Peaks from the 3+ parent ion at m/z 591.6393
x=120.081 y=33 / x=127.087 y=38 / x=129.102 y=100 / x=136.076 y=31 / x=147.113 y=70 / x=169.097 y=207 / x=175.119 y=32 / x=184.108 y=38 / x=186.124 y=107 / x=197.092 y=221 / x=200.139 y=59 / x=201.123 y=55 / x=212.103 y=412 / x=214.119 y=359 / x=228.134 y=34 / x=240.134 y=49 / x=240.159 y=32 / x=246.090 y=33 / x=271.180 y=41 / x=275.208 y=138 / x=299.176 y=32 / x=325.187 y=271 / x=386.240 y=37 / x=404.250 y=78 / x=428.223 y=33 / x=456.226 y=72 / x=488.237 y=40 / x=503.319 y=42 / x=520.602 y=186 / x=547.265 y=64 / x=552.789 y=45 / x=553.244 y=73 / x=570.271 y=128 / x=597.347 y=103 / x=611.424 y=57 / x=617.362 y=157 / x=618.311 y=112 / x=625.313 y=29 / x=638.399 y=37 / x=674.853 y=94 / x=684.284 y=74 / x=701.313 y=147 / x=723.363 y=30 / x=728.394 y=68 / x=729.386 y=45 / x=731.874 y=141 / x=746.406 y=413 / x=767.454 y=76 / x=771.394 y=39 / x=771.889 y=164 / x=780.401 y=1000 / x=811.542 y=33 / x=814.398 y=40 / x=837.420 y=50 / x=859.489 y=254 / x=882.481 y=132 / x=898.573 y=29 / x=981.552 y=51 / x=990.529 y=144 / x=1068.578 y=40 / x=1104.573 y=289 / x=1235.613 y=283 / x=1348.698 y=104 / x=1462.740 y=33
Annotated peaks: 147.113 y1; 275.208 y2; 404.250 y3; 503.319 y4; 617.362 y5; 746.406 y6; 859.489 y7; 990.529 y8; 1104.573 y9; 552.789 y9 2+; 1235.613 y10; 618.311 y10 2+; 1348.698 y11; 674.853 y11 2+; 1462.740 y12; 731.874 y12 2+; 780.401 y13 2+; 520.602 y13 3+; 837.420 y14 2+; 214.119 b2; 129.102 y1-H2O; 386.240 y3-H2O; 728.394 y6-H2O; 723.363 y12-NH3 2+; 771.394 y13-H2O 2+; 771.889 y13-NH3 2+; 197.092 b2-NH3; 186.124 a2; 184.108 internal NP-CO; 200.139 internal NI-CO; 212.103 internal NP; 228.134 internal NI; 246.090 internal MN; 325.187 internal PNI; 456.226 internal PNIM; 570.271 internal PNIMN; 701.313 internal PNIMNM
Candidates:
- VNPNIMNMIENVEKK [firm]
PTMs: none
Error: -0.0 ppm
Matched intensity: 80%
Bonds covered: 14 of 14
Taxon: Saccharomyces cerevisiae
Residues the ladder does not order: none

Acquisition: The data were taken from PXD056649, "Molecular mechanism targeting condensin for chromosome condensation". Biological source: Saccharomyces cerevisiae. Sample conditions: material: recombinant full-length Sgo1 with condensin holo-complex; treatment: BS3 crosslinking; extract: gel band, GluC then trypsin digest. Peptides were generated by digestion with trypsin. Acquired on Orbitrap Fusion Lumos.